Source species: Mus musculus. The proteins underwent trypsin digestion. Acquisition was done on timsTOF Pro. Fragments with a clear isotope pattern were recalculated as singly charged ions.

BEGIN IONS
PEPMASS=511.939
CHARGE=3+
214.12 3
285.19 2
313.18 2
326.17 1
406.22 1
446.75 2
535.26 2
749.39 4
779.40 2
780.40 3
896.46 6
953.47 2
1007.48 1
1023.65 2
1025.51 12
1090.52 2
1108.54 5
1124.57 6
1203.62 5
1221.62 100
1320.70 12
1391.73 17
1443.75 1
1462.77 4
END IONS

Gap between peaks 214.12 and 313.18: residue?
The spacing comes out at 99.06. That corresponds to valine (V), residue mass 99.07.

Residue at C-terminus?
Leucine or isoleucine, L/I.

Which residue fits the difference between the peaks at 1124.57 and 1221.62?
Taking the difference yields 97.05, in agreement with proline (P), residue mass 97.05.

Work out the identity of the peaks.
406.22 is y3, 535.26 is y4, 749.39 is y5, 896.46 is y6, 1025.51 is y7, 1124.57 is y8, 1221.62 is y9, 1320.70 is y10, 1391.73 is y11, 1462.77 is y12, 214.12 is b3, 313.18 is b4, 1203.62 is y9-H2O, 285.19 is a4, 326.17 is internal-PVE

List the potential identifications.
1. AAAVPVEFK[hydroxyisobutyryl]EHHL (0.90)

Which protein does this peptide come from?
Isocitrate dehydrogenase [NAD] subunit, mitochondrial (Idh3b, Q91VA7), residues 72 to 84.

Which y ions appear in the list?
y3, y4, y5, y6, y7, y8, y9, y10, y11 and y12.

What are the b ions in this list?
b3 and b4.